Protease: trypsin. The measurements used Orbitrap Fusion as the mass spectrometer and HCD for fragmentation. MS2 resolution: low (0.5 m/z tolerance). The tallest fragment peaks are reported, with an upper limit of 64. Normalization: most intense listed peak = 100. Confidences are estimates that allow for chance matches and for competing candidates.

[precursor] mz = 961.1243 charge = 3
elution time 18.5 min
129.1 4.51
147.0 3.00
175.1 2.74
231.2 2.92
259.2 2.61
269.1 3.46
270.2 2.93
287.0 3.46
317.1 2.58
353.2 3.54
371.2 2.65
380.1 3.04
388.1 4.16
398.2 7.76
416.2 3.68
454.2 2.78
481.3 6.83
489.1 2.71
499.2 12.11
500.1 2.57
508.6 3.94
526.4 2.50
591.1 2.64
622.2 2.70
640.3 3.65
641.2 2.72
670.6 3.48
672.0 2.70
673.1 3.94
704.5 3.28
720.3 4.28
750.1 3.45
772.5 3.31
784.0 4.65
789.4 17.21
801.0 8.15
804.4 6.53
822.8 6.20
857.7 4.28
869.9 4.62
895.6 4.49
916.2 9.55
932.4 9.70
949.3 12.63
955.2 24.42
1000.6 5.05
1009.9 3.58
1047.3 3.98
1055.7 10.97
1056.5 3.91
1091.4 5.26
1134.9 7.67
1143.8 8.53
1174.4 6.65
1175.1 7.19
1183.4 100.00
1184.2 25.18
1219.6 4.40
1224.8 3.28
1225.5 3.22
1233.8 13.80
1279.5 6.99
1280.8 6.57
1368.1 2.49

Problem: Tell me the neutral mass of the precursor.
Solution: 2880.351 Da, i.e. (m/z − 1.00728) × 3.

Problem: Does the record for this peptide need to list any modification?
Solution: None.

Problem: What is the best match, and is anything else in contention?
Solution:
1) AGGTETPSANGEAGGGESAKGYTSEQVAAVK (0.99)

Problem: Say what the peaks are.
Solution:
- y9, 932.4
- y12, 1280.8
- y18^2, 869.9
- y22^2, 1055.7
- y23^2, 1091.4
- y25^2, 1183.4
- y25^3, 789.4
- y26^2, 1233.8
- b2, 129.1
- b5, 416.2
- b9, 772.5
- b13, 1143.8
- b5-H2O, 398.2
- b6-H2O, 499.2
- precursor-H2O^3, 955.2
- b6-H2O M+1, 500.1

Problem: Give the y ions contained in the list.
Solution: y9, y12, y18, y22, y23, y25 and y26.